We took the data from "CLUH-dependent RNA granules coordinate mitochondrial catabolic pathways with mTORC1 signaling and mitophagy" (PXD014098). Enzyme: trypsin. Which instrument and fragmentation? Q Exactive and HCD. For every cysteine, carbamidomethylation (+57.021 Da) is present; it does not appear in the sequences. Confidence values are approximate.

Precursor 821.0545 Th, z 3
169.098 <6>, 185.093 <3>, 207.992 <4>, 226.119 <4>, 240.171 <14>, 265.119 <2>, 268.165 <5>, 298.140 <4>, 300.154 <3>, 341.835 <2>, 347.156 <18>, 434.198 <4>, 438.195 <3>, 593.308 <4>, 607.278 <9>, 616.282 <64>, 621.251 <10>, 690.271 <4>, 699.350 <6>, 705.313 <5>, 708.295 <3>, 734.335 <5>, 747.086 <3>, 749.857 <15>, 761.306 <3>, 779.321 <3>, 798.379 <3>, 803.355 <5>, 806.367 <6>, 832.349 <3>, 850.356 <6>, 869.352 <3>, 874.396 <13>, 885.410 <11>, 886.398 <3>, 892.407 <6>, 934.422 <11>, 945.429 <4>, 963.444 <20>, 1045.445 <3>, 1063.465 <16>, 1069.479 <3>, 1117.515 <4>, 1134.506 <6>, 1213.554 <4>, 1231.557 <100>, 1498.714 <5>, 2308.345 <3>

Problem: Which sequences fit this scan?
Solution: IADYEAASAAPGIPAEQTRDSPSGS
How sure: confident, 99%

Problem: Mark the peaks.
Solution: {"347.156": "y4", "705.313": "y7", "806.367": "y8", "934.422": "y9", "1063.465": "y10", "1134.506": "y11", "1231.557": "y12", "616.282": "y12++", "1498.714": "y15", "749.857": "y15++", "300.154": "b3", "734.335": "b7", "892.407": "b9", "963.444": "b10", "1117.515": "b12", "1045.445": "y10-H2O", "1213.554": "y12-H2O", "607.278": "y12-H2O++", "803.355": "b8-H2O", "874.396": "b9-H2O", "945.429": "b10-H2O", "169.098": "internal AP", "185.093": "internal SP", "226.119": "internal APG", "268.165": "internal PGI", "298.140": "internal PAE"}

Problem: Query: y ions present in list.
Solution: y4, y7, y8, y9, y10, y11, y12 and y15.

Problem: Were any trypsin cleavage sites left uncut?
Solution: Cleavage did not occur after R19; the total is 1.

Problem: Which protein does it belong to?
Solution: Mitochondrial import inner membrane translocase subunit Tim10 B (Timm10b, Q9WV96), residues 76 to 100.